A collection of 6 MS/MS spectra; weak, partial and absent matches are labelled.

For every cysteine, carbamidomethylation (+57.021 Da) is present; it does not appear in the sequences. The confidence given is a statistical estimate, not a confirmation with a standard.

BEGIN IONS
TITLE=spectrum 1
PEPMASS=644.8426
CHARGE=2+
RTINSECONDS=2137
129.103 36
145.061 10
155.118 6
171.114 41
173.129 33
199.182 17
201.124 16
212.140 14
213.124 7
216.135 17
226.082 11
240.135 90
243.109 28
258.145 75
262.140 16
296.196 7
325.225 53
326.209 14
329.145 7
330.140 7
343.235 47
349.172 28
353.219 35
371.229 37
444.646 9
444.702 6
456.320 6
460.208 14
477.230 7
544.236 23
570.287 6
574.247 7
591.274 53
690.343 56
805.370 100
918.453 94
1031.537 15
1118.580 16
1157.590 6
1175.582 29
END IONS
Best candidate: IGSLIDVNQSKD - 99%
Error: +2.8 ppm | Cleavages seen: 10 of 11
Assigned peaks:
262.14  y2
349.17  y3
477.23  y4
591.27  y5
690.34  y6
805.37  y7
918.45  y8
1031.54  y9
1118.58  y10
1175.58  y11
171.11  b2
258.15  b3
371.23  b4
460.21  y4-NH3
574.25  y5-NH3
1157.59  y11-H2O
240.14  b3-H2O
353.22  b4-H2O
343.24  a4
145.06  internal GS
173.13  internal SL-CO
201.12  internal SL
216.14  internal SK
243.11  internal NQ
329.15  internal DVN
330.14  internal NQS

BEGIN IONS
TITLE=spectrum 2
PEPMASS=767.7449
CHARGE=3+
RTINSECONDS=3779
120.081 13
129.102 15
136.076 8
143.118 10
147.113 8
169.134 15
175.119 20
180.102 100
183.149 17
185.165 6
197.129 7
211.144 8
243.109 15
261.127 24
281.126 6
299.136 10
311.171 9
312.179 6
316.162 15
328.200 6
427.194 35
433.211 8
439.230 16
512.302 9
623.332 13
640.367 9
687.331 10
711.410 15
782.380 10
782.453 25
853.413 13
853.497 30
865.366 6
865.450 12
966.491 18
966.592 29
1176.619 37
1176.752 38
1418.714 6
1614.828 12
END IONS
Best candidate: LM[+15.9949]PSNQPVNQPILAAAQSLHR - 60% / none of these - 40%
Assigned peaks:
175.12  y1
312.18  y2
512.30  y4
261.13  b2
623.33  y5-NH3
197.13  b2-CH4SO
427.19  b4-H2O

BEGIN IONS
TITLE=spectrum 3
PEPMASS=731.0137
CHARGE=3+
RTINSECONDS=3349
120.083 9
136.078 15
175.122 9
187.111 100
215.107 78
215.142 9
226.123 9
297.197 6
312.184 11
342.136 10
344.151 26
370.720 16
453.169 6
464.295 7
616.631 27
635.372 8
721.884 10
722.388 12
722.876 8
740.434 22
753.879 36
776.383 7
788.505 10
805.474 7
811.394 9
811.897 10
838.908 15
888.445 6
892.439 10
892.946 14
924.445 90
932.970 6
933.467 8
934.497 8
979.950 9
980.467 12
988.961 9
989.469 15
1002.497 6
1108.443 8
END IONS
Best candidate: DVEPMIDQKECTELDLAGK - 60% / none of these - 40%
Assigned peaks:
924.45  y16^2+
616.63  y16^3+
988.96  y17^2+
215.11  b2
344.15  b3
989.47  y9-NH3
979.95  y17-H2O^2+
980.47  y17-NH3^2+
187.11  a2

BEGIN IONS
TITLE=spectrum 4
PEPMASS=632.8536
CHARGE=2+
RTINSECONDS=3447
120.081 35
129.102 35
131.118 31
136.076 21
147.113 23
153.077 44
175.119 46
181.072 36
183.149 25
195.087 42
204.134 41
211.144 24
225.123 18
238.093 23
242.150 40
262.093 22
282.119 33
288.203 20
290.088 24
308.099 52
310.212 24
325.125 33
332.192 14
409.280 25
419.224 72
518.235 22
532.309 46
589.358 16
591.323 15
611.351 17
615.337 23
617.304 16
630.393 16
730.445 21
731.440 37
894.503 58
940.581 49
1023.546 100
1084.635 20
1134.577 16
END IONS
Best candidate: [+43.0058]-HGSPLVVISQGK - 99%
Error: -0.7 ppm | Cleavages seen: 9 of 11
Assigned peaks:
147.11  y1
204.13  y2
332.19  y3
419.22  y4
532.31  y5
730.45  y7
940.58  y9
1084.64  y11
181.07  b1
238.09  b2
325.13  b3
129.10  y1-H2O
153.08  a1
310.21  internal PLV
409.28  internal PLVV

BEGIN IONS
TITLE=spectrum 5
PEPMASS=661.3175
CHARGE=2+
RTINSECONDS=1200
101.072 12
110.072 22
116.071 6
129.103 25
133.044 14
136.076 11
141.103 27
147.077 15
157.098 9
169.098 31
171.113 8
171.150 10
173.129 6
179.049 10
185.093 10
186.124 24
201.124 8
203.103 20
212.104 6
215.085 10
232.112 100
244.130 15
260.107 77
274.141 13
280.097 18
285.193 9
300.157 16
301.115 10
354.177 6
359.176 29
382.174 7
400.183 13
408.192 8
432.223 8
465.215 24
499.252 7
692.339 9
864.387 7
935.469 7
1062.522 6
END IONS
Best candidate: CVVVGDGAVGKTC - 99%
Error: +2.9 ppm | Cleavages seen: 8 of 12
Assigned peaks:
179.05  y1
280.10  y2
408.19  y3
465.22  y4
692.34  y7
864.39  y9
1062.52  y11
260.11  b2
359.18  b3
133.04  a1
232.11  a2
129.10  internal VG-CO
157.10  internal VG
171.11  internal AV
186.12  internal GK
285.19  internal VGK
301.12  internal GDGA

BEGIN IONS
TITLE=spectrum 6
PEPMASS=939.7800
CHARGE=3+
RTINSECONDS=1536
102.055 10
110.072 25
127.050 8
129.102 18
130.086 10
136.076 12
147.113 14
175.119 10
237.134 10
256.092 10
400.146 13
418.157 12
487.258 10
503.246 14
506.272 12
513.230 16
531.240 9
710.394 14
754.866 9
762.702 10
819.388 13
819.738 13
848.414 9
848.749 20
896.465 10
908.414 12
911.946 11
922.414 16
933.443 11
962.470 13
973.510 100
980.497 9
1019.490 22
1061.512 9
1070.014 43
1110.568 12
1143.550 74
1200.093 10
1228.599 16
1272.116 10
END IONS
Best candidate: GSESGIFTNTKESSSHHPGIAEFPSRG with an M+1 precursor - 90%
Cleavages seen: 8 of 26
Assigned peaks:
911.95  y17^2+
962.47  y18^2+
1019.49  y19^2+
1070.01  y20^2+
1143.55  y21^2+
1200.09  y22^2+
1228.60  y23^2+
1272.12  y24^2+
848.41  y24^3+
418.16  b5
531.24  b6
127.05  b2-H2O
256.09  b3-H2O
400.15  b5-H2O
513.23  b6-H2O
503.25  a6
933.44  precursor-H2O^3+
102.06  immonium E
110.07  immonium H
848.75  y24^3+ 13C

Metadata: Species of origin: Homo sapiens. The experiment used HCD for fragmentation.